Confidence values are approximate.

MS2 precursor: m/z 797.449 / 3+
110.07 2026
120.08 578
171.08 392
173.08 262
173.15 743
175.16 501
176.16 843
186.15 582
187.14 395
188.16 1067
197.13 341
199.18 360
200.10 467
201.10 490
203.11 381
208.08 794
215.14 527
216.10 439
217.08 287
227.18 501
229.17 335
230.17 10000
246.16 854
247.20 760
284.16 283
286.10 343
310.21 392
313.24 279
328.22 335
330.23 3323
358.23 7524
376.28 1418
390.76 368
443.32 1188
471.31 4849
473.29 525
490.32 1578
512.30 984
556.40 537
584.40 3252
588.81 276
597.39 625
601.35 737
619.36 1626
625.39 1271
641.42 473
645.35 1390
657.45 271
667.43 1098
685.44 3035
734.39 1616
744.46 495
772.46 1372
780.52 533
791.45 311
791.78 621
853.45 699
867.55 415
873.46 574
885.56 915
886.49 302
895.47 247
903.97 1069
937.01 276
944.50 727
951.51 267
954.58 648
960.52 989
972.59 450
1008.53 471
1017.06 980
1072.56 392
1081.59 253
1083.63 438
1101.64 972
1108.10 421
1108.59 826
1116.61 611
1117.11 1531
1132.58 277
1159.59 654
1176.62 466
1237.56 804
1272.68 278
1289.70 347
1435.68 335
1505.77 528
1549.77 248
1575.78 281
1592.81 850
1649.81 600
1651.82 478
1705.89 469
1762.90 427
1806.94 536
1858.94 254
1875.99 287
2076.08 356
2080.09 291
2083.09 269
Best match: [+229.1629]-QLLTLSSELSQARDENK[+229.1629] (high, 99%)
Mods: a TMT 6/10/11-plex tag on the N-terminus and a TMT 6/10/11-plex tag on K17 | Monoisotopic mass: 2389.3218 Da | Matched intensity: 71% | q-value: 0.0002 | From protein: Ezrin (EZR, P15311) | Residues: 530-546 | Observed mass: 2389.325 Da | Order not fixed by the main ion series: S10-R13
Identified fragments: int LT-CO = 187.14, int LT-H2O = 197.13, int LL-CO = 199.18, int QA = 200.10, int LT = 215.14, int SQ = 216.10, int SE = 217.08, int LL = 227.18, cleaved tag = 230.17, int LLT-H2O = 310.21, int LLT = 328.22, a(1) = 330.23, b(1) = 358.23, y(1) = 376.28, a(2) = 443.32, b(2) = 471.31, y(2)-NH3 = 473.29, y(2) = 490.32, a(3) = 556.40, b(3) = 584.40, y(8)++ = 588.81, y(3)-H2O = 601.35, y(3) = 619.36, y(9)++ = 645.35, a(4) = 657.45, b(4)-H2O = 667.43, b(4) = 685.44, y(4) = 734.39, b(5)-H2O = 780.52, p-H2O+++ = 791.45, p-NH3+++ = 791.78, y(13)++ = 853.45, b(6)-H2O = 867.55, y(5)-NH3 = 873.46, b(6) = 885.56, b(14)++ = 886.49, y(14)-NH3++ = 895.47, y(14)++ = 903.97, y(6)-NH3 = 944.50, y(15)-H2O++ = 951.51, b(7)-H2O = 954.58, y(15)++ = 960.52, b(7) = 972.59, y(16)++ = 1017.06, y(7)-NH3 = 1072.56, b(8)-H2O = 1083.63, b(8) = 1101.64, y(8)-NH3 = 1159.59, y(8) = 1176.62, y(9)-NH3 = 1272.68, y(9) = 1289.70, y(11) = 1505.77, y(12)-NH3 = 1575.78, y(12) = 1592.81, y(13) = 1705.89, y(14) = 1806.94
Likely interfering peptide: [+229.1629]-GPQLFHMDPSGTFVQC[+57.0215]DAR/3 at m/z 798.05, with y(2) = 246.16, b(3) = 512.30, b(4) = 625.39, b(5) = 772.46, y(11) = 1237.56

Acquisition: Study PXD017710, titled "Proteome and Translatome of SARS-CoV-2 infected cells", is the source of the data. Sample species: Homo sapiens. Sample details: run type: fraction series; material: cells; fraction: 5. Proteins were subjected to digestion with trypsin. Instrument: Q Exactive HF, HCD.